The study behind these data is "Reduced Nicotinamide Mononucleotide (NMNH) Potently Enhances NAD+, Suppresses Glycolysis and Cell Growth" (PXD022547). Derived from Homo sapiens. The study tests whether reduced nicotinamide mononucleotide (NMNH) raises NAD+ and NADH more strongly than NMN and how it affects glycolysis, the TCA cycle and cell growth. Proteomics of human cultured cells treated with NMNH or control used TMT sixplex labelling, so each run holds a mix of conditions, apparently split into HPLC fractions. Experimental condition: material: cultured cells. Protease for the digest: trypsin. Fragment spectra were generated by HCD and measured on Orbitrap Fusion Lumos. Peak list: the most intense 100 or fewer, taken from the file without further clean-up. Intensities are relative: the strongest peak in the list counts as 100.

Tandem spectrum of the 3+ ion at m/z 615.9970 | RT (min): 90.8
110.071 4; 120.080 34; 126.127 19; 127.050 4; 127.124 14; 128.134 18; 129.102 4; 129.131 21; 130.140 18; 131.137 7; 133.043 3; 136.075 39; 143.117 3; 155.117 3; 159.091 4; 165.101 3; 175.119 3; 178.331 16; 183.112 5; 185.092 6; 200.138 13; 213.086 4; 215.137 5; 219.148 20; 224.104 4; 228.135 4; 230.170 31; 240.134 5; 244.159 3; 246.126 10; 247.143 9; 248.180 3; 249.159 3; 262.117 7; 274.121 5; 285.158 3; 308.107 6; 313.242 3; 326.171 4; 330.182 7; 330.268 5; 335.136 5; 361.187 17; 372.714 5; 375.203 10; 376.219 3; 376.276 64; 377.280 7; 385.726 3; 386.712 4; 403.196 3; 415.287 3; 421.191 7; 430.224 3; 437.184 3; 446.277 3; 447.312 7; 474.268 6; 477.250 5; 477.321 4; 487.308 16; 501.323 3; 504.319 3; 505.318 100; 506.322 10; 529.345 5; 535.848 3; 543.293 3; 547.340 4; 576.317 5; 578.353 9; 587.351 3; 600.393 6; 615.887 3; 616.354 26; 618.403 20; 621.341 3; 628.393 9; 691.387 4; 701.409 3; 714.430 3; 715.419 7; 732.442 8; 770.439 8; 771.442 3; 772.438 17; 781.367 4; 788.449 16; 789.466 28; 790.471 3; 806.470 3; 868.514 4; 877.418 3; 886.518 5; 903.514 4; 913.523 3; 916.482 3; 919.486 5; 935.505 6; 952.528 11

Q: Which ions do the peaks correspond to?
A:
* 120.080 = imm(F)
* 126.127 = reporter ion
* 127.124 = reporter ion
* 128.134 = reporter ion
* 129.131 = reporter ion
* 130.140 = reporter ion
* 131.137 = reporter ion
* 133.043 = imm(C(cam))
* 136.075 = imm(Y)
* 200.138 = internal NL-CO
* 219.148 = a2
* 228.135 = internal NL
* 230.170 = tag ion
* 244.159 = y2-H2O(2+)
* 246.126 = internal C(+57.02)L-CO
* 247.143 = b2
* 262.117 = internal FN
* 274.121 = internal C(+57.02)L
* 285.158 = internal GNI
* 308.107 = internal FC(+57.02)
* 335.136 = internal YGN
* 361.187 = b3
* 375.203 = internal FNL
* 376.276 = y1
* 377.280 = y1 M+1
* 421.191 = internal LFC(+57.02)
* 437.184 = internal C(+57.02)LY
* 446.277 = a4
* 474.268 = b4
* 487.308 = y2-H2O
* 505.318 = y2
* 506.322 = y2 M+1
* 600.393 = y3-H2O
* 618.403 = y3
* 621.341 = b5
* 714.430 = y4-H2O
* 715.419 = y4-NH3
* 732.442 = y4
* 772.438 = y5-NH3
* 781.367 = b6
* 789.466 = y5
* 790.471 = y5 M+1
* 877.418 = b7-NH3
* 935.505 = y6-NH3
* 952.528 = y6

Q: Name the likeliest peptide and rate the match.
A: VFNLFC(+57.02)LYGNIEK(+229.16)
Conf.: firm, 99%
Lower-ranked matches: none in contention